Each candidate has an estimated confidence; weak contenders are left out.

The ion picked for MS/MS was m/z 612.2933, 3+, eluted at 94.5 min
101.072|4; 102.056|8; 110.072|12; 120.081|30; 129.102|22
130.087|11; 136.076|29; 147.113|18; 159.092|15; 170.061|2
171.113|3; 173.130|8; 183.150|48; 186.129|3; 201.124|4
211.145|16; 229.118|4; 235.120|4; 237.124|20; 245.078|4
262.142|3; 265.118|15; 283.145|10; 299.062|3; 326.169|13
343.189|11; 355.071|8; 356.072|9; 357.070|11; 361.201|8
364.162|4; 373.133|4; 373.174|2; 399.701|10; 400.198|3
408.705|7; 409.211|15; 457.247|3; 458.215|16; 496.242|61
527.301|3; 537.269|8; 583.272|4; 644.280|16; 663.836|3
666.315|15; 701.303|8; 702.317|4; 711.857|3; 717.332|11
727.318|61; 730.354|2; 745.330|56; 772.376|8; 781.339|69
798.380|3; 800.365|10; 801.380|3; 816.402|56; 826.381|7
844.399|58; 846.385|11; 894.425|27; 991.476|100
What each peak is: 147.113 = y1 +K, 262.142 = y2 +D, 409.211 = y3 +F, 537.269 = y4 +Q, 666.315 = y5 +E, 781.339 = y6 +D, 894.425 = y7 +I, 991.476 = y8 +P, 496.242 = y8^2, 343.189 = b2 +WR, 458.215 = b3 +N[Deamidated], 644.280 = b5 +GE, 745.330 = b6 +T, 844.399 = b7 +V, 129.102 = y1-18, 130.087 = y1-17, 727.318 = b6-18, 364.162 = b6-18^2, 826.381 = b7-18, 717.332 = a6, 816.402 = a7, 173.130 = TV-28 internal, 183.150 = PI-28 internal, 201.124 = TV internal, 211.145 = PI internal, 229.118 = ID internal, 245.078 = DE internal, 583.272 = PIDEQ internal, 101.072 = immonium Q, 102.056 = immonium E, 120.081 = immonium F, 159.092 = immonium W
Rank 1: WRN[Deamidated]GETVPIDEQFDK (confidence 99%)
Modifications: deamidation on N3
Mass error: +2.6 ppm
Bond coverage: 12 of 14
Taxon: Homo sapiens
Observed mass: 1833.858 Da
Order not fixed by the main ion series: W1-R2, G4-E5

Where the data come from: Origin (species): Homo sapiens. The sample: material: cell line. Proteins were subjected to digestion with trypsin. Note that fragmentation was by HCD.